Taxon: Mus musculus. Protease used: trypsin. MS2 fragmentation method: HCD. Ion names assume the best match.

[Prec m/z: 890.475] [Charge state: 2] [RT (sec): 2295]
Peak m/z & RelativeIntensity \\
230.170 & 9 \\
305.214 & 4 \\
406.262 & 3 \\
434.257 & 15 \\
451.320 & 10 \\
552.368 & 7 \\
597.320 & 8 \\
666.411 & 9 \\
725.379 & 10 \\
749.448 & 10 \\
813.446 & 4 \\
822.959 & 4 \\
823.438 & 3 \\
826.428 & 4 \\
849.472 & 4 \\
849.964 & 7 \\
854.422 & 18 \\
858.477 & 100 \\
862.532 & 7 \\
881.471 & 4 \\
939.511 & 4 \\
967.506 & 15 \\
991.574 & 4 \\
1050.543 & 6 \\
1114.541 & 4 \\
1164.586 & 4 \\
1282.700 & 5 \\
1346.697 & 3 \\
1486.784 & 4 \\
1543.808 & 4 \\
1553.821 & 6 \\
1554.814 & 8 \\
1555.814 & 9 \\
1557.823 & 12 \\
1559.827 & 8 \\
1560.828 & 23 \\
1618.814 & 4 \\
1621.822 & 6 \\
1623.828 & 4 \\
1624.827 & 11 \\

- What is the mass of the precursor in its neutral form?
  1778.935 Da, which is the difference m/z − 1.00728 multiplied by 2.

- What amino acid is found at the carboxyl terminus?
  Lysine [K].

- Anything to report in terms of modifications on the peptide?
  Yes, as follows: a TMTpro tag on the N-terminus, oxidation on M6 and a TMTpro tag on K9.

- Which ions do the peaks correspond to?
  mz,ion
451.320,y1
552.368,y2
666.411,y3
813.446,y4
1346.697,y8
434.257,b1
597.320,b2
725.379,b3
854.422,b4
967.506,b5
1114.541,b6
749.448,y4-CH4SO
862.532,y5-CH4SO
991.574,y6-CH4SO
1282.700,y8-CH4SO
1050.543,b6-CH4SO
1164.586,b7-CH4SO
406.262,a1
826.428,a4
939.511,a5
858.477,p-CH4SO++
881.471,p-H2O++
305.214,tag ion

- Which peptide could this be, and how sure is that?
  * [TMTpro]-EYQELM[Oxidation]NTK[TMTpro], secure

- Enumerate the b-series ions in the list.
  b1, b2, b3, b4, b5 and b6.